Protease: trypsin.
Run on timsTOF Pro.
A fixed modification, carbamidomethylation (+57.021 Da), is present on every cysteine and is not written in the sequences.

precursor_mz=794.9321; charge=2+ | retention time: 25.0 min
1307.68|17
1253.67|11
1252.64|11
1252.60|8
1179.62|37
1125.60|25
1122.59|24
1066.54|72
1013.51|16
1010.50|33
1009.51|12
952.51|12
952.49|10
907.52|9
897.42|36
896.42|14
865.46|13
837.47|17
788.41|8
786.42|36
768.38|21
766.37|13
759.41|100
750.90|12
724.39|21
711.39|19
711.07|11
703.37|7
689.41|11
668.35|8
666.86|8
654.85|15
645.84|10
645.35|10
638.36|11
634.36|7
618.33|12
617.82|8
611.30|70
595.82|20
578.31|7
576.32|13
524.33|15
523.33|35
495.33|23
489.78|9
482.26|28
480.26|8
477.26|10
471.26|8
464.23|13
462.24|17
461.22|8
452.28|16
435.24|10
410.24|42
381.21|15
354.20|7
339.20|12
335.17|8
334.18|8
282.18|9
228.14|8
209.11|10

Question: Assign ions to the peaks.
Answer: 282.18 b(3); 381.21 y(3); 410.24 b(4); 452.28 int PLQI; 482.26 y(4); 495.33 a(5); 523.33 b(5); 611.30 y(5); 724.39 y(6); 750.90 y(13)-NH3^2; 759.41 y(13)^2; 786.42 p-NH3^2; 837.47 y(7); 865.46 b(8); 952.49 y(8); 1066.54 y(9); 1179.62 y(10); 1307.68 y(11)

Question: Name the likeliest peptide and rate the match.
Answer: APLQINDLIETAYK [confident, 99%]

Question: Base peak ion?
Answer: The peak at m/z 759.41 is assigned to y(13)^2, which represents the last 13 residues (PLQINDLIETAYK), charge 2+.

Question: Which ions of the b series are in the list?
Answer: b3, b4, b5 and b8.